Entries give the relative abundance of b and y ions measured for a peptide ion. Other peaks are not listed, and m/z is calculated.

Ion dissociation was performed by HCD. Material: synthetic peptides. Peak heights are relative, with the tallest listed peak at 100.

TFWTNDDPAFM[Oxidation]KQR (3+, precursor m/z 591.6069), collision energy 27
175.119 2.00 "y1", 249.123 20.00 "b2", 303.178 2.00 "y2", 431.272 2.00 "y3", 435.203 3.00 "b3", 447.237 32.01 "y7^2+"
504.750 6.00 "y8^2+", 536.250 1.00 "b4", 562.264 5.00 "y9^2+", 578.308 2.00 "y4", 619.285 21.00 "y10^2+", 669.809 52.00 "y11^2+"
725.376 3.00 "y5", 762.849 100.00 "y12^2+", 796.413 1.00 "y6", 836.383 3.00 "y13^2+", 893.466 20.00 "y7", 1008.493 3.00 "y8"
1237.563 2.00 "y10"

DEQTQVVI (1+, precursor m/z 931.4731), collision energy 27
245.077 16.00 "b2", 373.135 52.98 "b3", 458.297 6.00 "y4", 474.183 40.99 "b4", 602.242 41.99 "b5", 701.310 100.00 "b6"
800.378 24.00 "b7"

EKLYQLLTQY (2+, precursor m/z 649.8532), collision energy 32
182.081 100.00 "y1", 258.145 13.00 "b2", 310.140 50.00 "y2", 371.229 38.99 "b3", 411.187 38.99 "y3", 534.292 22.00 "b4"
662.351 21.00 "b5", 775.435 58.98 "b6", 888.519 47.00 "b7", 989.567 25.00 "b8", 1117.625 11.00 "b9"

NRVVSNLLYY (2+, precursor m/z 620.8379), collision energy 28
182.081 13.00 "y1", 335.685 1.00 "b6^2+", 345.145 38.99 "y2", 392.227 14.00 "b7^2+", 448.769 4.00 "b8^2+", 469.288 4.00 "b4"
670.363 18.01 "b6", 783.447 50.00 "b7", 896.531 100.00 "b8", 1059.595 14.00 "b9"

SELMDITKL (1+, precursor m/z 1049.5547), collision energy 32
217.082 49.00 "b2", 260.197 33.01 "y2", 330.166 100.00 "b3", 361.245 34.01 "y3", 461.206 27.00 "b4", 474.329 18.01 "y4"
576.233 83.01 "b5", 589.356 21.00 "y5", 689.317 16.00 "b6", 720.396 9.00 "y6", 790.365 15.00 "b7", 833.480 12.00 "y7"

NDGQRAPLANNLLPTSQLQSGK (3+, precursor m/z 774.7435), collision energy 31
147.113 1.00 "y1", 204.134 1.00 "y2", 230.077 4.00 "b2", 291.166 4.00 "y3", 419.225 5.00 "y4", 426.720 3.00 "b8^2+"
462.238 5.00 "b9^2+", 473.254 24.00 "y9^2+", 519.260 10.00 "b10^2+", 529.796 3.00 "y10^2+", 532.309 6.00 "y5", 571.258 3.00 "b5"
576.281 39.99 "b11^2+", 632.823 32.01 "b12^2+", 642.295 9.00 "b6", 660.367 3.00 "y6", 689.365 3.00 "b13^2+", 747.400 8.00 "y7"
848.447 7.00 "y8", 852.432 8.00 "b8", 923.469 11.00 "b9", 945.500 100.00 "y9", 1037.512 7.00 "b10", 1058.584 16.00 "y10"
1151.555 10.00 "b11", 1171.668 2.00 "y11", 1264.639 5.00 "b12", 1377.723 9.00 "b13"

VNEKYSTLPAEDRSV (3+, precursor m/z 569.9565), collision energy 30
214.119 3.00 "b2", 343.161 2.00 "b3", 361.219 3.00 "y3", 387.193 100.00 "y7^2+", 411.703 1.00 "b7^2+", 443.735 2.00 "y8^2+"
471.256 2.00 "b4", 476.246 6.00 "y4", 605.289 14.00 "y5", 634.320 2.00 "b5", 676.326 18.99 "y6", 721.352 1.00 "b6"
773.379 54.00 "y7", 804.897 1.00 "y14^2+", 822.399 11.00 "b7", 935.483 6.00 "b8"

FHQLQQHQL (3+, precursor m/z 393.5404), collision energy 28
132.102 7.00 "y1", 207.100 2.00 "b3^2+", 260.160 5.00 "y2", 285.135 75.00 "b2", 327.672 3.00 "b5^2+", 397.219 12.00 "y3"
413.193 100.00 "b3", 460.230 8.00 "b7^2+", 524.260 5.00 "b8^2+", 525.278 8.00 "y4", 526.277 26.00 "b4", 653.337 2.00 "y5"
654.336 4.00 "b5", 782.394 5.00 "b6", 919.453 2.00 "b7"